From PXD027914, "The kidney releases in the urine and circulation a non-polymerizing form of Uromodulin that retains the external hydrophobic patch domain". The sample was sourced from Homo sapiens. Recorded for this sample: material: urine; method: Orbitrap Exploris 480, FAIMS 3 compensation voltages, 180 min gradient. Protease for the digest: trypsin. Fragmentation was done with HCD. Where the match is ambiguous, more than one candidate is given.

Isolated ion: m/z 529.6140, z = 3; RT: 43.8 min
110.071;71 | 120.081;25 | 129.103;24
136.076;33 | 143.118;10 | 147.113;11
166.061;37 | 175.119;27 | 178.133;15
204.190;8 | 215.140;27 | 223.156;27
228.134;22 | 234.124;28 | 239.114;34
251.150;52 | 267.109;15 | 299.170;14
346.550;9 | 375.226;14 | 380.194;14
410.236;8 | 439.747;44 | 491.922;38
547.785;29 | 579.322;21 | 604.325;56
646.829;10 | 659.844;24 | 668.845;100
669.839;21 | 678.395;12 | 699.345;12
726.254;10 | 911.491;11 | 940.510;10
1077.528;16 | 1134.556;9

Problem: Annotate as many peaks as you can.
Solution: 668.85 is y11 2+, 110.07 is imm H, 604.33 is y10 2+, 251.15 is b2, 439.75 is y7 2+, 491.92 is y12 3+, 239.11 is HE-CO internal, 547.79 is y9 2+, 223.16 is a2, 215.14 is IT internal, 175.12 is y1, 120.08 is imm F, 659.84 is y11-H2O 2+, 1077.53 is y9-NH3, 267.11 is HE internal, 375.23 is y6 2+, 380.19 is b3

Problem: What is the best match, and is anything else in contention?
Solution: LHEITN(deam)ETFRGLR (prob. 98%)